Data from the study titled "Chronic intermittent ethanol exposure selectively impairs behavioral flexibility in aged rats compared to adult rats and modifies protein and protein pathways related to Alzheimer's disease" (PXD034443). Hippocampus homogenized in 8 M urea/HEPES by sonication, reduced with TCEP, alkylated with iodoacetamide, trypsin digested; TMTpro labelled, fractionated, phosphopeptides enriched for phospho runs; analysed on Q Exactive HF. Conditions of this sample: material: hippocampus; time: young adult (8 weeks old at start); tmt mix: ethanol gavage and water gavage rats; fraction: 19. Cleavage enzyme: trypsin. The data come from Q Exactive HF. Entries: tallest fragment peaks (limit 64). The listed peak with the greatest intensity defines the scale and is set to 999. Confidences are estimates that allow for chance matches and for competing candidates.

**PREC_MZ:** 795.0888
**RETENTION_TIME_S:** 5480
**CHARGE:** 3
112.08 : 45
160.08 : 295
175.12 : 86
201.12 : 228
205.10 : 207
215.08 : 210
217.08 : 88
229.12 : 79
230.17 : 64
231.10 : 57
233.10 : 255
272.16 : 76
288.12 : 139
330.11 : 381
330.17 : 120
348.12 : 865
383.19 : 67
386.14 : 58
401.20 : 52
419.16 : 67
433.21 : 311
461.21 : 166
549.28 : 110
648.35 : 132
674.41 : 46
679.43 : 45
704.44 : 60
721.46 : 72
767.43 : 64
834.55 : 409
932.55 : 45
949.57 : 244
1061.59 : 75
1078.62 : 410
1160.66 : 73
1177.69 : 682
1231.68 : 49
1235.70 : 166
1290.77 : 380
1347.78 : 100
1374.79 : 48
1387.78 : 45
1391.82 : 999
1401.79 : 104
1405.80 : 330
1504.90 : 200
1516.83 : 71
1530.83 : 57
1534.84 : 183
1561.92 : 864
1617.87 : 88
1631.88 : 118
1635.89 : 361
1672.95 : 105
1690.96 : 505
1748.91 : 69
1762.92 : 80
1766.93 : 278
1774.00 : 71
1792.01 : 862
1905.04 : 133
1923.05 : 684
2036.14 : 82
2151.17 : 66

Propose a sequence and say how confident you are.
1) MTDIMTEGITIVEDINK[+304.2071]R - confident

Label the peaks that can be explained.
y1: 175.12
int DI-CO: 201.12
a2: 205.10
b2-H2O: 215.08
int TD: 217.08
int DI: 229.12
int TE: 231.10
b2: 233.10
int GIT: 272.16
int TEG: 288.12
b3-H2O: 330.11
int TDI: 330.17
b3: 348.12
int TEGI: 401.20
int MTEG: 419.16
a4: 433.21
b4: 461.21
y3-NH3: 704.44
y3: 721.46
y4: 834.55
y5-NH3: 932.55
y5: 949.57
y6-NH3: 1061.59
y6: 1078.62
y7-NH3: 1160.66
y7: 1177.69
y8: 1290.77
y9-NH3: 1374.79
y9: 1391.82
y10: 1504.90
y11: 1561.92
y12-H2O: 1672.95
y12: 1690.96
y13-H2O: 1774.00
y13: 1792.01
y14-H2O: 1905.04
y14: 1923.05
y15: 2036.14
y16: 2151.17

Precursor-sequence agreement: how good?
The deviation from the calculated m/z of 795.0893 is -0.6 ppm.

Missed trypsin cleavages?
The enzyme failed to cut after K17, giving a count of 1.

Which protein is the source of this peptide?
Syntaxin-binding protein 1 (Stxbp1, P61765), residues 47 to 64.